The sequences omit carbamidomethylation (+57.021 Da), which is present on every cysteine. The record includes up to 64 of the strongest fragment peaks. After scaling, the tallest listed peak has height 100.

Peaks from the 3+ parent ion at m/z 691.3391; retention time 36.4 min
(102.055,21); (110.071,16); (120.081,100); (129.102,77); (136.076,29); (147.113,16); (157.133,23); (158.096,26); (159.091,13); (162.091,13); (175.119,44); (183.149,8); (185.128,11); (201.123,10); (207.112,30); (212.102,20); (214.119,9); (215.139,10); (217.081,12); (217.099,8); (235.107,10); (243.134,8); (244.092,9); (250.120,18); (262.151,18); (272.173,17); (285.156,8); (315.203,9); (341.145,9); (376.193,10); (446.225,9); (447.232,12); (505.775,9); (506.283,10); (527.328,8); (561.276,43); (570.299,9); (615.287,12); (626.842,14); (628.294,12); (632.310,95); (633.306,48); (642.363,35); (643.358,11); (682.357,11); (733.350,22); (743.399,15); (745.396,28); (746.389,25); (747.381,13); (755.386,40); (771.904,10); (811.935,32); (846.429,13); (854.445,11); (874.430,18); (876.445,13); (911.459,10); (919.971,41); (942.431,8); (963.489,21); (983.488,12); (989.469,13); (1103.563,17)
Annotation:
y1	175.119
y2	262.151
y3	376.193
y4	447.232
y5	561.276
y6	632.310
y7	745.396
y8	874.430
b4	527.328
b5	642.363
b7	854.445
b8	983.488
y6-17	615.287
b13-18(2+)	747.381
Imm-E	102.055
Imm-W	159.091
Match: KVWLDPN[Deamidated]ETNEIANANSR (very low, 35%)
Neutral mass: 2070.995 Da

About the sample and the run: The analysed material came from Homo sapiens. Sample conditions: treatment: untreated. Digestion was done with trypsin. Instrument: Orbitrap Exploris 240 (fragmentation by HCD).